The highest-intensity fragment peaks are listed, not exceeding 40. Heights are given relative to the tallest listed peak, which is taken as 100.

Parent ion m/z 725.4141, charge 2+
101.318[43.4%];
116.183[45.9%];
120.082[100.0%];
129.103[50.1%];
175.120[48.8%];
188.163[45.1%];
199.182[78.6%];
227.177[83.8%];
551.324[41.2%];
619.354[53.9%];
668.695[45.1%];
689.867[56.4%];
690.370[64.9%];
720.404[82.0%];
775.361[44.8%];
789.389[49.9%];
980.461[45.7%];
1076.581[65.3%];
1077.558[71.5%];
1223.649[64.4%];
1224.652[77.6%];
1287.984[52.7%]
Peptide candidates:
#1 LLFENLTFTVPR: highly likely, 90%
Modifications: none
Elemental formula: C69H108N16O18
Calculated mass: 1448.8028 Da
Error: +7.5 ppm
Explained intensity: 50%
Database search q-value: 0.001
From protein: Energy-dependent translational throttle protein EttA (ettA, A0A4P6I299)
Precursor neutral mass: 1448.814 Da
Residues whose order the peaks leave open: E4-L6, F8-P11
Assigned peaks: F immonium 120.082 | y1 175.120 | a2 199.182 | b2 227.177 | y5 619.354 | y6 720.404 | y9 1076.581 | y10 1223.649 | y10 isotope 1224.652

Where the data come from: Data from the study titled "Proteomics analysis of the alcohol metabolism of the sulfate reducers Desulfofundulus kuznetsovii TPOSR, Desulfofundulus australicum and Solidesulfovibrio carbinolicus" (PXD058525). The sample: material: cells; genotype: wild type; treatment: electron donor: ethanol; dose: 20 mM; medium: sulfate basal medium with cobalt and vitamin B12; time: mid-exponential phase. Digestion protease: trypsin. Fragmentation was carried out by HCD, with Orbitrap Exploris 480 as the instrument.